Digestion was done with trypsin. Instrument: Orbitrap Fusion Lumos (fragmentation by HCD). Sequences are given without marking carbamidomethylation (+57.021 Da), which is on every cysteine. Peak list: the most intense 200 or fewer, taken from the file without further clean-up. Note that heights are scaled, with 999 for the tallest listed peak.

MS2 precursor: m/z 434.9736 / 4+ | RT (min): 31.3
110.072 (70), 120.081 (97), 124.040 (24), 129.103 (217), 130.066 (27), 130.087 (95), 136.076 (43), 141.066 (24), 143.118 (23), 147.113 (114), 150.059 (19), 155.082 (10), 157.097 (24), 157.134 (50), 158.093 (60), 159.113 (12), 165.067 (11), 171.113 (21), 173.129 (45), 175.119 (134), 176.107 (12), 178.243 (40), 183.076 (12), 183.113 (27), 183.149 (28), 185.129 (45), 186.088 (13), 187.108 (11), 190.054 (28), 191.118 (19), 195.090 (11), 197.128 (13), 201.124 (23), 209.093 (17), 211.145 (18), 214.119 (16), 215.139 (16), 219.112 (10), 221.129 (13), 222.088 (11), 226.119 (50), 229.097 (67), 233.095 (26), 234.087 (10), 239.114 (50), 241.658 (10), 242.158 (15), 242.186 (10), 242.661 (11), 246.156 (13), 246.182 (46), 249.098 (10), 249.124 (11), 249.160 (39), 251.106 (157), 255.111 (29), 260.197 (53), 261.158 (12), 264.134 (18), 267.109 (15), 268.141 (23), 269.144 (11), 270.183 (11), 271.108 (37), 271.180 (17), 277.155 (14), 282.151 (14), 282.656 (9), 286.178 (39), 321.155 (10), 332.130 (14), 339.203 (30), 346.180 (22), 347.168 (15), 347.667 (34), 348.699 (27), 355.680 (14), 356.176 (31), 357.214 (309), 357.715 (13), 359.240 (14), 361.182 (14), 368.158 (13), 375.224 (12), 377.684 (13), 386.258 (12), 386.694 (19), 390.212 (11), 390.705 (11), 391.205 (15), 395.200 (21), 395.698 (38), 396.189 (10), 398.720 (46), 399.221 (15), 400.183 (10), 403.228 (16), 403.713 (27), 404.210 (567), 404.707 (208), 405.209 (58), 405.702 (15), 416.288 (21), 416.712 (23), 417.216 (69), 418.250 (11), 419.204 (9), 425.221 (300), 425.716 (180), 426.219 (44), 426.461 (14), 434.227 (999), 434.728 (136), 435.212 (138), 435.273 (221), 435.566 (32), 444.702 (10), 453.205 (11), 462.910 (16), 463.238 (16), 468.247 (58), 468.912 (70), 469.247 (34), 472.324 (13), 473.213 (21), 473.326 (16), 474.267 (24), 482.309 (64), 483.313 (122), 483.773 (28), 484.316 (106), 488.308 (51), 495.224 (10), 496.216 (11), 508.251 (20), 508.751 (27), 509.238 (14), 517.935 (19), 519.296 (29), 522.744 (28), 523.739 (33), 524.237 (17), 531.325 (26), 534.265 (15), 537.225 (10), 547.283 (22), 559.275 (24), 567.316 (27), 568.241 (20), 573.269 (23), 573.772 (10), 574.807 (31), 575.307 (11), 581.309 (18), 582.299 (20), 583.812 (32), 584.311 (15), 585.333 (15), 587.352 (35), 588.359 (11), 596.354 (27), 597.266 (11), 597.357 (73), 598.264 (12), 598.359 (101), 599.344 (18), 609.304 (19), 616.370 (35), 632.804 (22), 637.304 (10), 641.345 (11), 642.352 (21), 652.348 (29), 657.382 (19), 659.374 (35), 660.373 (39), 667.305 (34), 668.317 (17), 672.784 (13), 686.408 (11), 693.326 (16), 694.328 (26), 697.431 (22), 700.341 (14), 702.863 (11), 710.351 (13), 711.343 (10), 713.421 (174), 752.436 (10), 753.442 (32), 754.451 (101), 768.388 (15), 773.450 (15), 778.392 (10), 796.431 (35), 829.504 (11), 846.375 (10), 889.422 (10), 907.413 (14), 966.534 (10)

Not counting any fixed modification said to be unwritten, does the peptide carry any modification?
No modification to report.

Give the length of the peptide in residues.
It contains 16 residues.

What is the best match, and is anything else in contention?
NAFTHEAGIHQDGVLK [0.99]

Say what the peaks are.
- 110.072: imm. H
- 120.081: imm. F
- 129.103: y(1)-H2O
- 130.087: y(1)-NH3
- 147.113: y(1)
- 158.093: a(2)
- 186.088: b(2)
- 242.186: y(2)-H2O
- 260.197: y(2)
- 398.720: y(7)++
- 399.221: y(7)++ isotope
- 416.288: y(4)
- 468.912: y(13)+++
- 469.247: y(13)+++ isotope
- 483.773: y(9)++
- 517.935: y(14)+++
- 519.296: y(10)++
- 574.807: y(11)-H2O++
- 575.307: y(11)-H2O++ isotope
- 583.812: y(11)++
- 584.311: y(11)++ isotope
- 642.352: y(6)-NH3
- 652.348: y(12)++
- 659.374: y(6)
- 702.863: y(13)++
- 796.431: y(7)
- 966.534: y(9)
Likely also present: GVPQIEVK, charge 2, m/z 435.26; its peaks: b(2) 157.097, y(2) 246.182, y(3) 375.224, y(4) 488.308, y(5) 616.370, y(6) 713.421